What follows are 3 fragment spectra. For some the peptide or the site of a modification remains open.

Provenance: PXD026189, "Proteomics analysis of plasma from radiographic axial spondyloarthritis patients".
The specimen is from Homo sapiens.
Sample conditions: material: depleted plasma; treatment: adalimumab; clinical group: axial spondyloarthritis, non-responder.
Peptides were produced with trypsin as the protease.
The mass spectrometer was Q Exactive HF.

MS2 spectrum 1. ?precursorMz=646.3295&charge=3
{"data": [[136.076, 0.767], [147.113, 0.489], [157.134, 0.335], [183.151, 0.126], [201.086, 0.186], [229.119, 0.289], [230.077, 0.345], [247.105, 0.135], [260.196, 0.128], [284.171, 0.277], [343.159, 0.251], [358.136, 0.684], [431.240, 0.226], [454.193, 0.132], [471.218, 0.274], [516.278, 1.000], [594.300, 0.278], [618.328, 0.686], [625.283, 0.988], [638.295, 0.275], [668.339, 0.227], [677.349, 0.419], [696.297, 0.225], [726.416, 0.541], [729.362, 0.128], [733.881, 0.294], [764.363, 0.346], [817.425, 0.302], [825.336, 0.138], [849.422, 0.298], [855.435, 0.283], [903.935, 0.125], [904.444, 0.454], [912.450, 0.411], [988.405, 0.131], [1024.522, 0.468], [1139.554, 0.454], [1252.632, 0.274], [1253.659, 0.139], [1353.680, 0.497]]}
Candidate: IN[Deamidated]NQLTLDSNTKYFHK
Conf.: fairly confident, 95%
Formula: C86H133N23O28; Precursor mass error: -1.2 ppm; Share of listed intensity explained: 51%; Protein match: Apolipoprotein B-100 (APOB, P04114); Location: 2877-2892; Species: Homo sapiens
Matched peaks:
- 136.076: Y immonium
- 358.136: internal N[Deamidated]NQ
- 1353.680: y11
- 147.113: y1
- 1024.522: y8
- 1139.554: y9
- 677.349: y11 2+
- 912.450: y15 2+
- 230.077: internal N[Deamidated]N
- 733.881: y12 2+
- 229.119: b2
- 594.300: y4
- 284.171: y2
- 471.218: b4
- 1252.632: y10
- 343.159: b3
- 668.339: y11-H2O 2+
- 431.240: y3
- 454.193: b4-NH3
- 903.935: y15-NH3 2+

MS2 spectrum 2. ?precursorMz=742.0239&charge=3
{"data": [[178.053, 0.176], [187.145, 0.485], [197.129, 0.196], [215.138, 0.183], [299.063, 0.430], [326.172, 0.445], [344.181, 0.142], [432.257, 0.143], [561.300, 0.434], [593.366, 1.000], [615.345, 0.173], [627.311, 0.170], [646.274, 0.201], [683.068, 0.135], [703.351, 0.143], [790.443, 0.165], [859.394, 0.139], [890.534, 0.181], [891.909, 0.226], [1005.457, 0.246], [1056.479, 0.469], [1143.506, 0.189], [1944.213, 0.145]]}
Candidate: ITEVALM[Oxidation]GHLSC[Trioxidation]DTKEERK
Conf.: doubtful, 35%
Matched peaks:
- 187.145: a2
- 1056.479: y8
- 326.172: b3-H2O
- 561.300: y4
- 1005.457: y17 2+
- 197.129: b2-H2O
- 1143.506: y9
- 215.138: b2
- 790.443: y6
- 432.257: y3
- 344.181: b3

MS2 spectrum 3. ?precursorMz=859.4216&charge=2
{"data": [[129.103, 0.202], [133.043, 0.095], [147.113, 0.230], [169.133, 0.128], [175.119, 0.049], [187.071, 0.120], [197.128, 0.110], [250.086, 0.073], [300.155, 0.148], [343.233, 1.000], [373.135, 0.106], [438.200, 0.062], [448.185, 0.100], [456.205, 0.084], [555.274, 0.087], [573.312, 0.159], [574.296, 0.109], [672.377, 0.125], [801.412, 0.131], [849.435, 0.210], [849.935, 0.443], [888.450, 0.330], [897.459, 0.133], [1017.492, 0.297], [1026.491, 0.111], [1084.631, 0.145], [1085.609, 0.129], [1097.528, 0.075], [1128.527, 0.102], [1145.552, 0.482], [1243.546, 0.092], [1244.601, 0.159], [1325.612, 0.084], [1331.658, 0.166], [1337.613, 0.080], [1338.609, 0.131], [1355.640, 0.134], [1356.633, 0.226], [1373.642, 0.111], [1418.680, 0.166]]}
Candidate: DALSSVQESQ[Deamidated]VAQQAR
Conf.: fairly confident, 95%
Formula: C69H116N22O29; Precursor mass error: +0.5 ppm; Share of listed intensity explained: 29%; Protein match: Apolipoprotein C-III (APOC3, P02656); Location: 45-60; Species: Homo sapiens
Matched peaks:
- 888.450: y8
- 1017.492: y9
- 1418.680: y13
- 1331.658: y12
- 1244.601: y11
- 573.312: y5
- 300.155: b3
- 801.412: y7
- 672.377: y6
- 187.071: b2
- 555.274: b6-H2O
- 456.205: b5-H2O
- 175.119: y1